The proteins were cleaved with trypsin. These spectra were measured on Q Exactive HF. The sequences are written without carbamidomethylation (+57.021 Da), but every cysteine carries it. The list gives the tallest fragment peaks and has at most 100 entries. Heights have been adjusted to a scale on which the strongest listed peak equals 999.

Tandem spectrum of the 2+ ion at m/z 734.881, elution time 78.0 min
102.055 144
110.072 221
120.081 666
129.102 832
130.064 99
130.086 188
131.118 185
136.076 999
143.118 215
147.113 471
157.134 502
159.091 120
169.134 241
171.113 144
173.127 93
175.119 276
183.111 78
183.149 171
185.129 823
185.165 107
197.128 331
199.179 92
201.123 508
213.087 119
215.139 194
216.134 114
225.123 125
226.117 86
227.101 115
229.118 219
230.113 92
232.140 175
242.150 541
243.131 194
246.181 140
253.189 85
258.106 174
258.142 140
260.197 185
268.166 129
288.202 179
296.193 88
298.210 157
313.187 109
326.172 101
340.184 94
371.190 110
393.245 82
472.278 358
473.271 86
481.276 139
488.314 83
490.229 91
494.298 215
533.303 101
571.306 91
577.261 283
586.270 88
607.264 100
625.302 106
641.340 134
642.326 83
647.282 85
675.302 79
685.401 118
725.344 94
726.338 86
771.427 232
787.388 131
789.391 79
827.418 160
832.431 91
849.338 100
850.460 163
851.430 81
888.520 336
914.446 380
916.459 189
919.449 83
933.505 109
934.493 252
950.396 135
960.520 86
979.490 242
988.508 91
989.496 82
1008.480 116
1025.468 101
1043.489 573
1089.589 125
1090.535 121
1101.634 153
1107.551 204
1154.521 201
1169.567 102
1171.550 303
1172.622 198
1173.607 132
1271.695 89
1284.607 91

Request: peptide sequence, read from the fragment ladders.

A neutral mass of 1467.747 Da follows from the precursor at m/z 734.881 with charge 2+.

The y series goes from the C-terminus, and its starting value is water plus a proton (19.018):
y1 147.113: +128.095 = K
y2 246.181: +99.068 = V
y3 393.245: +147.064 = F
y4 494.298: +101.053 = T
y5 641.340: +147.042 = M(+15.99)
y6 827.418: +186.078 = W
y7 914.446: +87.028 = S
y8 1043.489: +129.043 = E
y9 1171.550: +128.061 = Q
Last y -> MH+ (whole peptide): 297.20 = an open gap

b series, read from the N-terminus, beginning at a proton (1.007):
b2 185.129: +184.122 = maybe A + L/I; order not shown
b3 298.210: +113.081 = L/I

Result: <gap 184.122>LQESWM(ox)TFVK, incomplete where a mass is shown. L is written for L/I.

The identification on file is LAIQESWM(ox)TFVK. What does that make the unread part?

184.122: LA, 184.121 by calculation
Total: 1467.743 Da calculated, 1467.747 Da from the precursor.

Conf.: confident
Interpreted peaks: imm E (102.055), imm F (120.081), y_1-H2O (129.102), y_1-NH3 (130.086), y_1 (147.113), a_2 (157.134), imm W (159.091), b_2 (185.129), y_2 (246.181), b_3 (298.210), int(AIQ) (313.187), int(IQE) (371.190), y_3 (393.245), y_4 (494.298), y_9-H2O^2+ (577.261), y_9^2+ (586.270), y_5 (641.340), y_6 (827.418), y_7 (914.446), y_8-CH4SO (979.490), y_8-H2O (1025.468), y_8 (1043.489), y_9-CH4SO (1107.551), y_9-NH3 (1154.521), y_9 (1171.550), y_10 (1284.607)
Likely interfering peptide: KVPTMFASGSYVYGELPDLK/3 at m/z 734.71, with y_2 (260.197), y_4 (472.278), y_7 (771.427), y_8 (934.493), b_11 (1169.567)